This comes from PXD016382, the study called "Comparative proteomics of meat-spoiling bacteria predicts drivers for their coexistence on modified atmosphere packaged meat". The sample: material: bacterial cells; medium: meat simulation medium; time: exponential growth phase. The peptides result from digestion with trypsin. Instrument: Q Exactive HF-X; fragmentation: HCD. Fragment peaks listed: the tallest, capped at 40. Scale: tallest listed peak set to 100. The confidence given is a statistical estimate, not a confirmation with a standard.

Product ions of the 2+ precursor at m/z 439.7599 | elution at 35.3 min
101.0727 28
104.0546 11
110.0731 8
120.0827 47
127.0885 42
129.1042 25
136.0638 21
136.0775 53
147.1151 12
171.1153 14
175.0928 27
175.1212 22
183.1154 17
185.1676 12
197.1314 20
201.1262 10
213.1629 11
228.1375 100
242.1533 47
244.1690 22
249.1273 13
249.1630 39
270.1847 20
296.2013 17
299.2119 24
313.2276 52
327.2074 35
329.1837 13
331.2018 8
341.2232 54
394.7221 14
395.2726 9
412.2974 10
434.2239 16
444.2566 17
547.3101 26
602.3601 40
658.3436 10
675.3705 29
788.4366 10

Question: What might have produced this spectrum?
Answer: YIASISPK
Estimated confidence: secure, 98%
Alternatives: n/a

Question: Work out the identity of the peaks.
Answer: y1 = 147.1151 | y2 = 244.1690 | y3 = 331.2018 | y6 = 602.3601 | a2 = 249.1630 | imm(Y) = 136.0775

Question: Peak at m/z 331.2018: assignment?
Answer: Peak at m/z 331.2018, assigned y3: the last 3 residues (SPK), charge 1+.

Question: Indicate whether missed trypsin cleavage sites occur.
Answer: No.

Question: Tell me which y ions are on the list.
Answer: y1, y2, y3 and y6.